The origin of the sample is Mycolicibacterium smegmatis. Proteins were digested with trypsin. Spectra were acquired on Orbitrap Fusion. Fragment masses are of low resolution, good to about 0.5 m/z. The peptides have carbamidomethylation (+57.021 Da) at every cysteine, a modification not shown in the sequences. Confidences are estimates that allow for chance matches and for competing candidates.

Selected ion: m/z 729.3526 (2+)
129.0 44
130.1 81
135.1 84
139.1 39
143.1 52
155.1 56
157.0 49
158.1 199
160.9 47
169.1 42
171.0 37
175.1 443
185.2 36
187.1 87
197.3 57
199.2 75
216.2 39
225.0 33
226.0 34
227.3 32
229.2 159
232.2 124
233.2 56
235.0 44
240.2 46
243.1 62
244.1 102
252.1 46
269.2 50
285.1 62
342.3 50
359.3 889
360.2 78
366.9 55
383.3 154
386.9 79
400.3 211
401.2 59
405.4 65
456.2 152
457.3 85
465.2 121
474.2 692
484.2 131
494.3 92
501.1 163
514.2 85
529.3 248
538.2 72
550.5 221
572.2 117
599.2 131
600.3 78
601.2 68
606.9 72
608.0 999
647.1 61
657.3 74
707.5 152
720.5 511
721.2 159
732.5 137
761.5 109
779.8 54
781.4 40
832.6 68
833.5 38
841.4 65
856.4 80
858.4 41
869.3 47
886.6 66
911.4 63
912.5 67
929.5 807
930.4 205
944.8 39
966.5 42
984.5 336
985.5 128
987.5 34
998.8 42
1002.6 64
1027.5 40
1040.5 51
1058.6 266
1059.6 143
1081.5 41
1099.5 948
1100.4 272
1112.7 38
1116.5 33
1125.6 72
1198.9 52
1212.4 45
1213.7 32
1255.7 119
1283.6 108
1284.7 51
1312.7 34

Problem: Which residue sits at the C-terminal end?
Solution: Arginine (R)

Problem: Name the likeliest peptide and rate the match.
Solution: GADREPATADDLAR (0.99)

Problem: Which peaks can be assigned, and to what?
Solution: 158.1 is y1-NH3 | 175.1 is y1 | 216.2 is a3 | 229.2 is y2-NH3 | 244.1 is b3 | 342.3 is y3-NH3 | 359.3 is y3 | 360.2 is y3 isotope | 383.3 is b4-NH3 | 400.3 is b4 | 401.2 is b4 isotope | 465.2 is y9 2+ | 474.2 is y4 | 529.3 is b5 | 550.5 is b11 2+ | 608.0 is y11 2+ | 720.5 is parent-H2O 2+ | 761.5 is y7 | 781.4 is b8-NH3 | 832.6 is y8 | 833.5 is y8 isotope | 841.4 is a9 | 911.4 is y9-H2O | 912.5 is y9-NH3 | 929.5 is y9 | 930.4 is y9 isotope | 966.5 is b10-H2O | 984.5 is b10 | 985.5 is b10 isotope | 1040.5 is y10-H2O | 1058.6 is y10 | 1059.6 is y10 isotope | 1081.5 is b11-H2O | 1099.5 is b11 | 1100.4 is b11 isotope | 1283.6 is b13 | 1284.7 is b13 isotope | 1312.7 is y12-NH3

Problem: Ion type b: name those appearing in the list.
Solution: b3, b4, b5, b10, b11 and b13.

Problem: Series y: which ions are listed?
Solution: y1, y3, y4, y7, y8, y9, y10 and y11.